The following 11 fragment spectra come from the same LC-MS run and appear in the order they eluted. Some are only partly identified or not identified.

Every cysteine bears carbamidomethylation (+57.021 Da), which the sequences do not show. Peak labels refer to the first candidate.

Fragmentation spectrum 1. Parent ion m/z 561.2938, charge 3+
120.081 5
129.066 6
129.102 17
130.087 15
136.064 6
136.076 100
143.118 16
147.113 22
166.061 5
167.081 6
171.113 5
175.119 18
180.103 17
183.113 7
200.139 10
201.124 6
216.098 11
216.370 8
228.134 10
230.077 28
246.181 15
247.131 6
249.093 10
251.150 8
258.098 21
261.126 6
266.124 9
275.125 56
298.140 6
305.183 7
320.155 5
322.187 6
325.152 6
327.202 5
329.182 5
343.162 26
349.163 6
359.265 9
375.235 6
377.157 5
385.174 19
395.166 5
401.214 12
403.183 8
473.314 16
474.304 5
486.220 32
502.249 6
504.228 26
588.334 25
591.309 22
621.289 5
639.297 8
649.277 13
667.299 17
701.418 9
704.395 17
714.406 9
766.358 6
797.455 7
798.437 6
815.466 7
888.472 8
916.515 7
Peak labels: imm. Y 136.076; b2 275.125; b4-H2O 486.220; internal N[+0.9840]N 230.077; b4 504.228; internal NLN[+0.9840] 343.162; y5 588.334; y1 147.113; b3-H2O 385.174; y1-H2O 129.102; b5 667.299; y4 473.314; y1-NH3 130.087; y2 246.181; b5-H2O 649.277; internal TN 216.098; internal NL-CO 200.139; internal NL 228.134; y6 701.418; y3 359.265; internal HQ 266.124; a5 639.297; b3 403.183; internal VT-H2O 183.113; y8 916.515; y7 815.466; a2 247.131; b5-H2O++ 325.152; b6 766.358; y7-NH3 798.437; internal VT 201.124; internal NLV 327.202; internal TNL 329.182
Suggested sequence: HHQTYVTNLN[+0.9840]NLVK
Posterior probability: 85%
Other candidates: HHQTYVTNLNN[+0.9840]LVK, 15%
The fragments leave the site open.
Share of listed intensity explained: 67%; From protein: Superoxide dismutase (sodB, B4EWM7); Protein's organism: Proteus mirabilis; Precursor neutral mass: 1680.860 Da

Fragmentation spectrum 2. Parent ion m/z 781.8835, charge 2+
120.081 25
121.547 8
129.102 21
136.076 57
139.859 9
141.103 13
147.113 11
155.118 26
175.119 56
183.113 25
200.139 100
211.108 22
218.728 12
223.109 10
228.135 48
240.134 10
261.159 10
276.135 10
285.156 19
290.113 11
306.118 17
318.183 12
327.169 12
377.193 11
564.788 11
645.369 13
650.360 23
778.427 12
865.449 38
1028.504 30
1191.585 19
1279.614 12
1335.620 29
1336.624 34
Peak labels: a2 200.139; imm. Y 136.076; y1 175.119; b2 228.135; y7 865.449; y11 M+1 1336.624; y8 1028.504; y11 1335.620; imm. F 120.081; y5 650.360; b2-NH3 211.108; b3 285.156; y9 1191.585; y6 778.427; internal QF 276.135; internal FL 261.159
Suggested sequence: NLGSYYSQSQFLR
Posterior probability: 99%
Other candidates: none
Share of listed intensity explained: 69%; From protein: ECA polysaccharide chain length modulation protein (wzzE, B4F1V8); Protein's organism: Proteus mirabilis; Precursor neutral mass: 1561.752 Da; Specificity: one end was not made by the enzyme

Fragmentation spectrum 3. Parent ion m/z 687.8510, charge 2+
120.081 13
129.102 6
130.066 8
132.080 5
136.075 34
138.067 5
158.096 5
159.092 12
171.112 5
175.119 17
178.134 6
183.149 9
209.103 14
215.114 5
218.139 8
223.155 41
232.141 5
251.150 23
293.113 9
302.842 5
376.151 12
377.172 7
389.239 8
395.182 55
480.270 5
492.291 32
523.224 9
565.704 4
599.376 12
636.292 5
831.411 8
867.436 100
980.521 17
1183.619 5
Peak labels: y7 867.436; b3 395.182; internal HL-CO 223.155; imm. Y 136.075; y4 492.291; internal HL 251.150; y1 175.119; y8 980.521; internal AH 209.103; imm. F 120.081; imm. W 159.092; internal PYD 376.151; b3-H2O 377.172; y2 232.141; internal LG 171.112; y2-NH3 215.114
Suggested sequence: WAHLPYDFLGR
Posterior probability: 99%
Other candidates: none
Share of listed intensity explained: 76%; From protein: GMP synthase [glutamine-hydrolyzing] (guaA, B4EY59); Protein's organism: Proteus mirabilis; Precursor neutral mass: 1373.687 Da; Specificity: one end was not made by the enzyme

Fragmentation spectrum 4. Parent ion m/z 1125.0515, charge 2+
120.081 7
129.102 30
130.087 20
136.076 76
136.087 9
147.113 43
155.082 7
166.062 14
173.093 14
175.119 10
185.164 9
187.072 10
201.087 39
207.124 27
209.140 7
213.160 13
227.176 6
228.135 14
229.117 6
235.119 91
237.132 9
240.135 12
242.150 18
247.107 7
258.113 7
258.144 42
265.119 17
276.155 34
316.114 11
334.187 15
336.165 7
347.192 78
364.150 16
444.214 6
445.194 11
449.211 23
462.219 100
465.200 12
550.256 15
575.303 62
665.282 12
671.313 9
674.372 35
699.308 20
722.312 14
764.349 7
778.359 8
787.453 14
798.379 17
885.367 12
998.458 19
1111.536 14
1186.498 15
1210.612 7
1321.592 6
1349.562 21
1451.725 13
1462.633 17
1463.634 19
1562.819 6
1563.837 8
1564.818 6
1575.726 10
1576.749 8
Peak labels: y4 462.219; internal PH 235.119; y3 347.192; imm. Y 136.076; y5 575.303; y1 147.113; y2-H2O 258.144; b2 201.087; y6 674.372; y2 276.155; y1-H2O 129.102; internal PH-CO 207.124; internal PHVD 449.211; b12 1349.562; b6 699.308; y1-NH3 130.087; internal YT 265.119; b7 798.379; b3 364.150; internal PHV 334.187; b11 1186.498; y7 787.453; a2 173.093; y13 1451.725; internal IV 213.160; b4 465.200; y4-NH3 445.194; internal N[+0.9840]AE 316.114; b14 1575.726; internal N[+0.9840]A 187.072; internal HV 237.132; internal IV-CO 185.164; a6 671.313; internal YT-H2O 247.107; internal HV-CO 209.140; internal TPH 336.165; internal LN[+0.9840] 229.117; internal II 227.176
Suggested sequence: AEYTPHVDTGDYIIVLN[+0.9840]AEK
Posterior probability: 99%
Other candidates: none
Share of listed intensity explained: 78%; From protein: Large ribosomal subunit protein uL13 (rplM, B4EXL9); Protein's organism: Proteus mirabilis; Precursor neutral mass: 2248.088 Da

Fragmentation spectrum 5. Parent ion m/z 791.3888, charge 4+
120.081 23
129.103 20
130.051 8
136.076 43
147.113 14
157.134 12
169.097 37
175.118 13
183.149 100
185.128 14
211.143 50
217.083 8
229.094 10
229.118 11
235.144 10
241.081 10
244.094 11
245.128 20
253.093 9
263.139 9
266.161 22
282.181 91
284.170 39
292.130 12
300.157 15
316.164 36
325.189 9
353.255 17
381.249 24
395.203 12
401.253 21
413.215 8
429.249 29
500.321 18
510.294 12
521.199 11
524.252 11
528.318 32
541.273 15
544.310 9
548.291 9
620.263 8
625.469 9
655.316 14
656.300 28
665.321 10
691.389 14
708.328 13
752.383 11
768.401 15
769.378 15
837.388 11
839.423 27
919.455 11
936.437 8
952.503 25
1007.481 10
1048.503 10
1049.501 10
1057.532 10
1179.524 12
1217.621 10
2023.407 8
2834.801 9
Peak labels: internal PAI 282.181; imm. Y 136.076; y2 284.170; b3 316.164; b5 528.318; b4 429.249; y5 656.300; internal PAIV 381.249; imm. F 120.081; y2-H2O 266.161; a4 401.253; b2 245.128; y1-H2O 129.103; a5 500.321; internal AID 300.157; y4 541.273; y6 769.378; y1 147.113; b6 691.389; internal PIAID 510.294; y3-H2O 395.203; y4-NH3 524.252; b9 919.455; y18-NH3++ 1049.501; b10 1048.503; internal GGN 229.094; internal PAIVY 544.310; y3 413.215
Suggested sequence: FPAIVYGGNEEPIAIDLDHNEVIN[+0.9840]QEHK
Posterior probability: 35%
Other candidates: FPAIVYGGN[+0.9840]EEPIAIDLDHNEVINQEHK, 30%; FPAIVYGGNEEPIAIDLDHN[+0.9840]EVINQEHK, 15%
The fragments leave the site open.
Precursor neutral mass: 3161.526 Da

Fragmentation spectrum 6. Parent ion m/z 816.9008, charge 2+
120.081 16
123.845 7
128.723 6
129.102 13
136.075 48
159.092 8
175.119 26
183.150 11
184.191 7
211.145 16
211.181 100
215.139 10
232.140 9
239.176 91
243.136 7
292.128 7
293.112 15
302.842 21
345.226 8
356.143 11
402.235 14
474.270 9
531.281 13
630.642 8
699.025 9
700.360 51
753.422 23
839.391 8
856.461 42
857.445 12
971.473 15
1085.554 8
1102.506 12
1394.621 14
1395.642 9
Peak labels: a2 211.181; b2 239.176; y6 700.360; imm. Y 136.075; y8 856.461; y1 175.119; y9 971.473; internal YE 293.112; y12 1394.621; b3 402.235; b4 531.281; y10 1102.506; internal PEE 356.143; y4 474.270; y3 345.226
Suggested sequence: [+26.0157]-VLYEMDGVPEEVAR
Posterior probability: 85%
Other candidates: none
Share of listed intensity explained: 68%; From protein: Large ribosomal subunit protein uL16 (rplP, B4F1J1); Protein's organism: Proteus mirabilis; Precursor neutral mass: 1631.787 Da

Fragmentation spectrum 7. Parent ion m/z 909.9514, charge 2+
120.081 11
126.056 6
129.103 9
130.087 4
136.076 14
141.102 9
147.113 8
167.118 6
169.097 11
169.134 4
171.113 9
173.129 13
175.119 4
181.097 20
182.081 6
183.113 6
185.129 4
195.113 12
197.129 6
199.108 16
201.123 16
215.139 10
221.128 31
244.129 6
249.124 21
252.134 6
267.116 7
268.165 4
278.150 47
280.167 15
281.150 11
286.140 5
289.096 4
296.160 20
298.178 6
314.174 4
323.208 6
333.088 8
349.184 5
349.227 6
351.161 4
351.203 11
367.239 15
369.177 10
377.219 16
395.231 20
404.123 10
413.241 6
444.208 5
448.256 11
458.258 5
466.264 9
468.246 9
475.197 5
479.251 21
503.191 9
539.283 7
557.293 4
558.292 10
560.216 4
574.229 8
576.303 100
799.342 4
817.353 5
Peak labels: y5 576.303; internal PPT-H2O 278.150; y4 479.251; internal PPT 296.160; internal PPTV 395.231; internal PTV-H2O 280.167; imm. Y 136.076; y2 281.150; b4-H2O 369.177; a2 215.139; y5-H2O 558.292; internal AGCD 404.123; b5-H2O 468.246; internal GCD 333.088; b6-H2O 539.283; internal PTV 298.178; y1 182.081; internal SGV 244.129; internal DVA 286.140; b6 557.293; internal AGC 289.096
Suggested sequence: EISGVAGCDVAIAPPTVY
Posterior probability: 90%
Other candidates: none
Share of listed intensity explained: 47%; From protein: Triosephosphate isomerase (tpiA, B4F161); Protein's organism: Proteus mirabilis; Precursor neutral mass: 1817.888 Da; Specificity: one end was not made by the enzyme

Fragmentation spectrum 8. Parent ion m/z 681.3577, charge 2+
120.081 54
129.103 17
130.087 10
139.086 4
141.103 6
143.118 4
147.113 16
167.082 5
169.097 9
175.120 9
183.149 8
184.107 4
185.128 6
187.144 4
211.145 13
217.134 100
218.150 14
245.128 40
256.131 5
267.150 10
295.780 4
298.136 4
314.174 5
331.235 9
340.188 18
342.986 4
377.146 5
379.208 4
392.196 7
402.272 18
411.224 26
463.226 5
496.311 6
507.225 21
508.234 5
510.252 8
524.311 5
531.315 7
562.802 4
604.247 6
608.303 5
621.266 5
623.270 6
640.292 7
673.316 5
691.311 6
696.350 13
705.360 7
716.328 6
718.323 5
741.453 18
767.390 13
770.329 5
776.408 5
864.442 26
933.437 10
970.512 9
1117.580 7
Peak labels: a2 217.134; imm. F 120.081; b2 245.128; internal PLEA 411.224; b4 507.225; internal PLE 340.188; y4 402.272; y7 741.453; y1-H2O 129.103; y1 147.113; y2 218.150; internal PL 211.145; y1-NH3 130.087; y3 331.235; y9 970.512; internal PL-CO 183.149; y5 531.315; b3 392.196; y10 1117.580; internal AL 185.128; b5-NH3 604.247; b6 718.323; internal LEA 314.174; internal PLEAL 524.311; b5 621.266; internal FDN 377.146
Suggested sequence: PFFDNPLEALAK
Posterior probability: 99%
Other candidates: none
Share of listed intensity explained: 68%; From protein: LPS-assembly lipoprotein LptE (rlpB, B4EV13); Protein's organism: Proteus mirabilis; Precursor neutral mass: 1360.701 Da

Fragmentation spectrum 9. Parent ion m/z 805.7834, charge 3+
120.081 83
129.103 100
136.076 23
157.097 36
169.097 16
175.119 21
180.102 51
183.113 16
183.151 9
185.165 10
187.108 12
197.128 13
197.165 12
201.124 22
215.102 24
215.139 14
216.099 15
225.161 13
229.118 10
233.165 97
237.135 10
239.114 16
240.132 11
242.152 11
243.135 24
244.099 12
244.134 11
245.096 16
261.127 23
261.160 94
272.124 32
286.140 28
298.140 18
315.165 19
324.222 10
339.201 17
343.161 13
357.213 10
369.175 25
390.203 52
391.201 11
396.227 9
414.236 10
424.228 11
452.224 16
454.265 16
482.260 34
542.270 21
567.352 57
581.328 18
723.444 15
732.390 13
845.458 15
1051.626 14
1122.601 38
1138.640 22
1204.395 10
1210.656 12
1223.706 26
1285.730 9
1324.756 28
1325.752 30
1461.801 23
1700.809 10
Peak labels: a2 129.103; y5 567.352; b2 157.097; internal VDG 272.124; y12 M+1 1325.752; internal DGL 286.140; y12 1324.756; y11 1223.706; y2-NH3 243.135; y13 1461.801; internal VSGA 315.165; internal PLQ 339.201; internal SGA 216.099; y6 723.444; y9 1051.626; y2-H2O 242.152; internal GLVS 357.213
Suggested sequence: GVVDGLVSGAVHTTANTIRPPLQL
Posterior probability: 90%
Other candidates: none
Share of listed intensity explained: 32%; From protein: Phosphate acetyltransferase (pta, B4EZE0); Protein's organism: Proteus mirabilis; Precursor neutral mass: 2414.328 Da; Specificity: one end was not made by the enzyme

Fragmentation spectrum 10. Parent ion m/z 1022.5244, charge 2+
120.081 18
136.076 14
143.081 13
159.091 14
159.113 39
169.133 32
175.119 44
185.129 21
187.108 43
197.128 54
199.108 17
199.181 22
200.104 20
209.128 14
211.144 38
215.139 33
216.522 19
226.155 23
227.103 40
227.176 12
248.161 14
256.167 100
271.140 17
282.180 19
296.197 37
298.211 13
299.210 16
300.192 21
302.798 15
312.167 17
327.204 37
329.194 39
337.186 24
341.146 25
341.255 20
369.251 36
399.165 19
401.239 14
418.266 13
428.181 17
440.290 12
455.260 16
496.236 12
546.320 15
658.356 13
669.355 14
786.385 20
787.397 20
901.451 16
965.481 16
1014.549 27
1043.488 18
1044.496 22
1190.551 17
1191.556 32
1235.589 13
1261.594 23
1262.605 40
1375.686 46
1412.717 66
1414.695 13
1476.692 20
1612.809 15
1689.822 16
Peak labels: y1 175.119; y11 M+1 1262.605; y3 329.194; a3 327.204; y10 M+1 1191.556; internal PEN 341.146; b3-H2O 337.186; y11 1261.594; b2 226.155; y9 M+1 1044.496; y6 786.385; y9 1043.488; imm. F 120.081; y10 1190.551; y3-NH3 312.167; imm. Y 136.076; b2-NH3 209.128; b6 669.355; internal ILA 298.211
Suggested sequence: KPENSILAFGAEYFFPGR selected as M+1
Posterior probability: 75%
Other candidates: PKENSILAFGAEYFFPGR selected as M+1, 5%
Two adjacent residues could be the other way round.
Precursor neutral mass: 2043.034 Da (M+1 peak)

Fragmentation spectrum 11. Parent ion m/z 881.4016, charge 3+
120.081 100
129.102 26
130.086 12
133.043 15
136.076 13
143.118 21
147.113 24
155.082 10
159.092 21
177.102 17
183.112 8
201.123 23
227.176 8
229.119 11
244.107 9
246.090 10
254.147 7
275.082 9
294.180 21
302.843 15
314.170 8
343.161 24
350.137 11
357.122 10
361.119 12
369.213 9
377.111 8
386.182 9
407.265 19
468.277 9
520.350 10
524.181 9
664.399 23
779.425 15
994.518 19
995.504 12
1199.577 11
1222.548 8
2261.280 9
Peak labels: imm. F 120.081; y1-H2O 129.102; y1 147.113; b3 343.161; a2 201.123; y6 664.399; y2 294.180; y3 407.265; y10 994.518; imm. C(cam) 133.043; y7 779.425; imm. Y 136.076; internal NMD 361.119; y1-NH3 130.086; b2 229.119; internal DYA 350.137; y4 520.350; internal NM 246.090; internal CN 275.082; internal NMDY 524.181; internal IL 227.176
Suggested sequence: VENMDYALCNSFGFGGTN[+0.9840]GSILFK
Posterior probability: 90%
Other candidates: none
Share of listed intensity explained: 67%; From protein: 3-oxoacyl-[acyl-carrier-protein] synthase 2 (fabF, B4ETD1); Protein's organism: Proteus mirabilis; Precursor neutral mass: 2641.183 Da

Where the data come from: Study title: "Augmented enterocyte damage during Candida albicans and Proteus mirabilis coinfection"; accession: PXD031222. The study covers Candida albicans and Proteus mirabilis HI4320. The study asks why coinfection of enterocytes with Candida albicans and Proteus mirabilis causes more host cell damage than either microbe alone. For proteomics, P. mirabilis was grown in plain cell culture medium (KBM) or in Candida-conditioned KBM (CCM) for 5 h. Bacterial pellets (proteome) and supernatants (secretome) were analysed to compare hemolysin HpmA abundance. Experimental condition: strain: HI4320; medium: KBM cell culture medium; treatment: none (unconditioned medium); time: 5 h. The digesting enzyme was trypsin. Which instrument? Q Exactive HF.